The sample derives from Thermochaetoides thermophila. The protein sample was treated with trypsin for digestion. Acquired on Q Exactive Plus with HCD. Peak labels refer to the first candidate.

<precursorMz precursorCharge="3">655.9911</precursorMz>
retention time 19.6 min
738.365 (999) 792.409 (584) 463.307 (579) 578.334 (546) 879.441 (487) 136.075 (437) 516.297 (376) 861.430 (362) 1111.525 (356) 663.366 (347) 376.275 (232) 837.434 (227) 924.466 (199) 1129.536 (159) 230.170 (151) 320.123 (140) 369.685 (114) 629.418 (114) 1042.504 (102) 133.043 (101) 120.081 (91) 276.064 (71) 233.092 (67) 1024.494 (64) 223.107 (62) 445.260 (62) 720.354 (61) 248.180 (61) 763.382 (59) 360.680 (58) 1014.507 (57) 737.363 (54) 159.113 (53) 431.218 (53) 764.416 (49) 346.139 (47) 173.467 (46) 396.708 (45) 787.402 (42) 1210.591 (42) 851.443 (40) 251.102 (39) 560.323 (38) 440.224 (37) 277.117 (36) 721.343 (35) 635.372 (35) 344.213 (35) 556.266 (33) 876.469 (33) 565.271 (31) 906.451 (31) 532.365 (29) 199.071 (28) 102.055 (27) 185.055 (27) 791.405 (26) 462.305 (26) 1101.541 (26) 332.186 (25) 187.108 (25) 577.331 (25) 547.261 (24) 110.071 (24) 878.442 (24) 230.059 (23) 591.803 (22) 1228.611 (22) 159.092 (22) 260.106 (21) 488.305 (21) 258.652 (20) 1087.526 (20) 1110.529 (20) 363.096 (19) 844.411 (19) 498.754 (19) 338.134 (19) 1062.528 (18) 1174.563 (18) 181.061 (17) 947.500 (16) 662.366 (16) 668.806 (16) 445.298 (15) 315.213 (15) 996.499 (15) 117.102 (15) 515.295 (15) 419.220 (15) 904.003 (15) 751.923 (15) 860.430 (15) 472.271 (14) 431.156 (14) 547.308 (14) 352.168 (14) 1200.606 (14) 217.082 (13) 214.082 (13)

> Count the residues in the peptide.
It has 13 residues.

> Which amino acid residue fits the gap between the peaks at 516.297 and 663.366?
Gap: 147.069 | Match: phenylalanine (F) | Residue mass: 147.068

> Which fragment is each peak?
376.275,y1 +K(tmt)
463.307,y2 +S
578.334,y3 +D
738.365,y4 +C(cam)
369.685,y4²⁺
837.434,y5 +V
419.220,y5²⁺
924.466,y6 +S
1087.526,y7 +Y
1174.563,y8 +S
344.213,b1 +(tmt)-N
445.260,b2 +T
516.297,b3 +A
663.366,b4 +F
792.409,b5 +E
879.441,b6 +S
1042.504,b7 +Y
1129.536,b8 +S
1228.611,b9 +V
445.298,y2-H2O
560.323,y3-H2O
720.354,y4-H2O
721.343,y4-NH3
360.680,y4-H2O²⁺
906.451,y6-H2O
861.430,b6-H2O
1024.494,b7-H2O
1111.525,b8-H2O
1210.591,b9-H2O
488.305,a3
635.372,a4
764.416,a5
851.443,a6
1014.507,a7
1101.541,a8
1200.606,a9
159.113,int. SV-CO
187.108,int. SV
199.071,int. ES-H2O
217.082,int. ES
223.107,int. SY-CO
233.092,int. SY-H2O
251.102,int. SY
260.106,int. VC(cam)
276.064,int. C(cam)D
277.117,int. FE
320.123,int. SYS-H2O
338.134,int. SYS
363.096,int. C(cam)DS
102.055,immonium E
120.081,immonium F
133.043,immonium C(cam)
136.075,immonium Y
230.170,cleaved tag

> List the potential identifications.
1) (tmt)-NTAFESYSVC(cam)DSK(tmt) (confidence 0.99)

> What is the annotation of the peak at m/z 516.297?
Ion: b3. m/z: 516.297. Corresponds to the first 3 residues (NTA), charge 1+.

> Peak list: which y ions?
y1, y2, y3, y4, y5, y6, y7 and y8.

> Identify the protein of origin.
Phenol 2-monooxygenase-like protein (CTHT_0053520, G0SDZ2, Chaetomium thermophilum), residues 198 to 210.